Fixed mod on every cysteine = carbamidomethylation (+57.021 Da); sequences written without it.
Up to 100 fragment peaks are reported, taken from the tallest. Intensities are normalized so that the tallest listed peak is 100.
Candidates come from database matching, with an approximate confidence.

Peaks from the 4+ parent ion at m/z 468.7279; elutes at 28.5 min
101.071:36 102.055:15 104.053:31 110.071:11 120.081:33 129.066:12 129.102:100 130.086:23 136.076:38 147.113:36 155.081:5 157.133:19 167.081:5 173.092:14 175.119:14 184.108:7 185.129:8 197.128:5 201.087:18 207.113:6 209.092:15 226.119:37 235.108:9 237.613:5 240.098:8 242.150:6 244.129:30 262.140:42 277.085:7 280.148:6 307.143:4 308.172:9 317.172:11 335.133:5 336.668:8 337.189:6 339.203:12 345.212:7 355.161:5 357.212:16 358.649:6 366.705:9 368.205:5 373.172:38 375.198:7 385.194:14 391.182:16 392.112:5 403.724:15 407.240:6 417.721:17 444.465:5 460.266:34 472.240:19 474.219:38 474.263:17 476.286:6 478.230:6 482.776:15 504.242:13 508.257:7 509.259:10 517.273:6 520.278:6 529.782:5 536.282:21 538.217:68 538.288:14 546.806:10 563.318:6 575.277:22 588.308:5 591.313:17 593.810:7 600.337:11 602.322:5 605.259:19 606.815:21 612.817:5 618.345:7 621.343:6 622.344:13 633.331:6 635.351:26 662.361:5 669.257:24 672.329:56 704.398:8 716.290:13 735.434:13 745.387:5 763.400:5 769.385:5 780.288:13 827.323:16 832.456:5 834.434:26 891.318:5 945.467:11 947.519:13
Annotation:
101.071,imm Q
102.055,imm E
104.053,imm M
129.102,y1-H2O
130.086,y1-NH3
136.076,imm Y
147.113,y1
226.119,b2-H2O
244.129,b2
262.140,y2
335.133,y5(2+)
339.203,b3-H2O
357.212,b3
373.172,y3-H2O
391.182,y3
392.112,internal-M[+15.9949]ED
417.721,b7(2+)
472.240,b4
474.219,y4-CH4SO
474.263,b8(2+)
476.286,internal-KYAI
478.230,internal-DKYA
520.278,internal-LDKY
529.782,b9-NH3(2+)
538.217,y4
538.288,b9(2+)
593.810,b10-NH3(2+)
600.337,b5
602.322,b10(2+)
605.259,y5-CH4SO
669.257,y5
745.387,b6-H2O
763.400,b6
780.288,y6-NH3
834.434,b7
947.519,b8
Suggested sequence: DKLDKYAIQQMM[+15.9949]EDK
Posterior probability: 0.95
Modified residues: oxidation on M12
Elemental formula: C79H130N20O28S2
Precursor mass error: +1.1 ppm
Protein match: Myomesin-2 (MYOM2, P54296)
Position in protein: 124-138
Neutral mass: 1870.882 Da
Residues the ladder does not order: D1-K2

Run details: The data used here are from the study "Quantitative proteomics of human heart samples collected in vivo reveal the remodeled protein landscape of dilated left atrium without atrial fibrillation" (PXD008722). The specimen is from Homo sapiens. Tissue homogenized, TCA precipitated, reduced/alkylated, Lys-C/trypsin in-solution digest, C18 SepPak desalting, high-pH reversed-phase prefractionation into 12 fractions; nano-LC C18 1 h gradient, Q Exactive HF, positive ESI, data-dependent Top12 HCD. Recorded for this sample: material: right atrium biopsy; clinical group: mitral valve regurgitation; fraction: 9. The peptides result from digestion with trypsin. Frag. method: HCD.